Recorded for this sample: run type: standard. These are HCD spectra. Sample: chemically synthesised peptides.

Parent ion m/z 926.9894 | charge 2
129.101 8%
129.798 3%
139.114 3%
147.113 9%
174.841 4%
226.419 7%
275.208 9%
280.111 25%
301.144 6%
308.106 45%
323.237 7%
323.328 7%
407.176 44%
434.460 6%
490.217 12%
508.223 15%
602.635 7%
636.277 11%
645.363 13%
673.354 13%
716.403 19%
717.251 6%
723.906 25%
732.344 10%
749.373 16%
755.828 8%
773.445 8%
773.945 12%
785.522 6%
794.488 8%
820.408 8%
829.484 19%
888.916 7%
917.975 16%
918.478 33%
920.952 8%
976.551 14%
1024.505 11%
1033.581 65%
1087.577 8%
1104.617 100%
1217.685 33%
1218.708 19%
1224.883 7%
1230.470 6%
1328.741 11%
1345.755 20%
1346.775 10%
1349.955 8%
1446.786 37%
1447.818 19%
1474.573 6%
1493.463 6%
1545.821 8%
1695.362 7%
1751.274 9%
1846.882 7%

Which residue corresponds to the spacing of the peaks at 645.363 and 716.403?
A gap of 71.040 fits alanine (A), residue mass 71.037.

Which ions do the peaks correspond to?
1104.617	y10+
1033.581	y9+
308.106	b2+
407.176	b3+
1446.786	y13+
918.478	p-NH3++
1217.685	y11+
280.111	a2+
723.906	y13++
1345.755	y12+
716.403	y6+
829.484	y7+
917.975	p-H2O++
749.373	b6+
508.223	b4+
976.551	y8+
645.363	y5+
773.945	y14++ 13C
490.217	b4-H2O+
636.277	b5+
1328.741	y12-NH3+
1024.505	b9+
732.344	b6-NH3+
275.208	y2+
147.113	y1+
773.445	y14++
129.101	y1-H2O+
1087.577	y10-NH3+
820.408	b7+

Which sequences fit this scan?
#1 C[Carbamidomethyl]FVTQLAGFLANQQKK, high